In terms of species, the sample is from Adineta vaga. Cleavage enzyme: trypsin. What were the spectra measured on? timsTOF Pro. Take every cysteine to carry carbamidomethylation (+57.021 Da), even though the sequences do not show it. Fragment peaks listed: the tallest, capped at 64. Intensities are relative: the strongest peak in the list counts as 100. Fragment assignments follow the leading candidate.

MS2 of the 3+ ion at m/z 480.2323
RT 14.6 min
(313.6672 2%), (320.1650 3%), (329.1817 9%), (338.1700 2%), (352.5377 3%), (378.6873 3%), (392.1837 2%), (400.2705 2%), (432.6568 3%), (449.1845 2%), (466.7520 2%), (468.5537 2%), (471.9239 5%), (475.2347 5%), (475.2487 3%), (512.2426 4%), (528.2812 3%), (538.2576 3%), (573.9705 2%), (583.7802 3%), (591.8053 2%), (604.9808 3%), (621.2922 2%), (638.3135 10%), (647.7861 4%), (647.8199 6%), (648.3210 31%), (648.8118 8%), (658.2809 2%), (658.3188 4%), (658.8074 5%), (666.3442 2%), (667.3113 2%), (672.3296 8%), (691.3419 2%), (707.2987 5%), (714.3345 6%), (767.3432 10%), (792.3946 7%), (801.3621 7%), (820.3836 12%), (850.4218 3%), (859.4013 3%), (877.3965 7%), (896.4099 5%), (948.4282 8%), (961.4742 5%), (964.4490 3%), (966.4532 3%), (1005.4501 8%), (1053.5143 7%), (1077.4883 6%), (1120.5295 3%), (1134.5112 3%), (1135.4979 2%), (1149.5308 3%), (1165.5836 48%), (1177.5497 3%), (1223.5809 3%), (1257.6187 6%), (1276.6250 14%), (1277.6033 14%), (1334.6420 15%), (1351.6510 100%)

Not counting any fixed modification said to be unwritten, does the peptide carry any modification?
No, none to report.

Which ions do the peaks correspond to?
329.1817,y3-NH3
392.1837,b7-H2O^2+
475.2487,y4
621.2922,y5-NH3
638.3135,y5
647.8199,y10^2+
667.3113,y11-H2O^2+
672.3296,b6
767.3432,y6
801.3621,b7
896.4099,y7
964.4490,b8
1165.5836,y9
1276.6250,y10-H2O
1277.6033,y10-NH3
1334.6420,y11-NH3
1351.6510,y11

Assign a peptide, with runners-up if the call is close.
  SGELREEYEQAK: very strong, 99%